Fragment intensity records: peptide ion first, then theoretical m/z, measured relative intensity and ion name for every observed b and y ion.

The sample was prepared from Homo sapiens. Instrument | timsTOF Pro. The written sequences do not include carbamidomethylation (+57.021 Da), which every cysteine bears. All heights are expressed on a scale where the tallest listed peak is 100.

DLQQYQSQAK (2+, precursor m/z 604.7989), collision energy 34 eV
m=346.208 i=30 y(3)
m=357.177 i=45 b(3)
m=433.241 i=60 y(4)
m=485.235 i=100 b(4)
m=561.299 i=49 y(5)
m=648.299 i=34 b(5)
m=724.362 i=14 y(6)
m=852.421 i=96 y(7)
m=863.389 i=20 b(7)
m=980.480 i=82 y(8)
m=991.448 i=14 b(8)

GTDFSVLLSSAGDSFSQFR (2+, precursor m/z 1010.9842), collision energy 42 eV
m=421.172 i=24 b(4)
m=508.204 i=29 b(5)
m=537.278 i=24 y(4)
m=607.272 i=78 b(6)
m=684.346 i=36 y(5)
m=720.356 i=39 b(7)
m=771.378 i=33 y(6)
m=833.440 i=40 b(8)
m=886.405 i=31 y(7)
m=920.472 i=100 b(9)
m=943.427 i=5 y(8)
m=1007.504 i=42 b(10)
m=1014.464 i=40 y(9)
m=1101.496 i=35 y(10)
m=1135.563 i=5 b(12)
m=1188.528 i=30 y(11)
m=1250.590 i=26 b(13)
m=1301.612 i=14 y(12)
m=1414.696 i=25 y(13)

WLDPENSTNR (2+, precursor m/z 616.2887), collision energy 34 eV
m=477.242 i=100 y(4)
m=591.284 i=41 y(5)
m=720.327 i=43 y(6)
m=817.380 i=76 y(7)
m=932.407 i=15 y(8)
m=1045.491 i=58 y(9)

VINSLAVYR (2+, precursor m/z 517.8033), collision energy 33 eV
m=437.251 i=100 y(3)
m=508.288 i=64 y(4)
m=598.356 i=42 b(6)
m=621.372 i=40 y(5)
m=708.404 i=58 y(6)

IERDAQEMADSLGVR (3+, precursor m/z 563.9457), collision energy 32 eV
m=514.262 i=16 b(4)
m=531.325 i=34 y(5)
m=646.352 i=22 y(6)
m=717.389 i=100 y(7)
m=788.873 i=56 y(14)^2+
m=842.400 i=22 b(7)
m=973.441 i=17 b(8)
m=977.472 i=41 y(9)
m=1159.505 i=19 b(10)

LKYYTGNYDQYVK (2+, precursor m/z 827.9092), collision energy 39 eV
m=242.186 i=100 b(2)
m=405.250 i=96 b(3)
m=409.245 i=31 y(3)
m=537.303 i=65 y(4)
m=568.313 i=85 b(4)
m=669.361 i=32 b(5)
m=726.382 i=82 b(6)
m=815.393 i=44 y(6)
m=929.436 i=45 y(7)
m=986.458 i=59 y(8)
m=1087.505 i=70 y(9)
m=1118.515 i=17 b(9)
m=1250.569 i=42 y(10)
m=1413.632 i=29 y(11)